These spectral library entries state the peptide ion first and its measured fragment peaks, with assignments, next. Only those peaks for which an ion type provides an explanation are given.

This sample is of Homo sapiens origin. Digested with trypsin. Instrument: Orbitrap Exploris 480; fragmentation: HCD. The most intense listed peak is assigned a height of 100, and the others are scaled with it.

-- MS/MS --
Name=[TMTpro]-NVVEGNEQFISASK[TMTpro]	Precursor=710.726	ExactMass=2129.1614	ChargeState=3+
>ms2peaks
120.081:45% imm(F)
172.071:6% internal GN
226.082:6% internal NE-H2O
240.097:10% internal EQ-H2O
244.092:9% internal NE
258.108:6% internal EQ
283.103:10% internal EGN-H2O
301.114:16% internal EGN
305.214:8% whole tag
419.256:17% b(1)
430.156:8% internal EGNE
451.319:31% y(1)
490.330:6% a(2)
518.325:58% b(2)
538.351:66% y(2)
589.398:6% a(3)
609.388:37% y(3)
617.393:96% b(3)
678.409:8% y(4)-H2O
696.420:100% y(4)
746.435:69% b(4)
803.456:32% b(5)
809.503:29% y(5)
917.499:31% b(6)
956.572:11% y(6)
1046.542:36% b(7)
1174.600:26% b(8)
1321.668:6% b(9)
Match confidence: secure, 99%

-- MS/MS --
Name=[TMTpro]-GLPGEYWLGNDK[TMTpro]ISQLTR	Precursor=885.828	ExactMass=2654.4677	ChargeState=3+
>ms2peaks
136.075:53% imm(Y)
159.091:61% imm(W)
175.119:53% y(1)
284.124:20% internal PGE
305.214:51% whole tag
362.235:48% b(1)
447.324:30% a(2)
475.319:100% b(2)
575.367:27% y(7)++
604.338:23% y(5)
718.413:12% y(10)++
758.436:52% b(5)
880.158:20% precursor-NH3+++
921.498:51% b(6)
949.525:15% y(13)++
1091.084:62% y(16)++
1107.577:13% b(7)
1149.725:24% y(7)
1435.818:46% y(10)
1548.903:20% y(11)
Match confidence: secure, 99%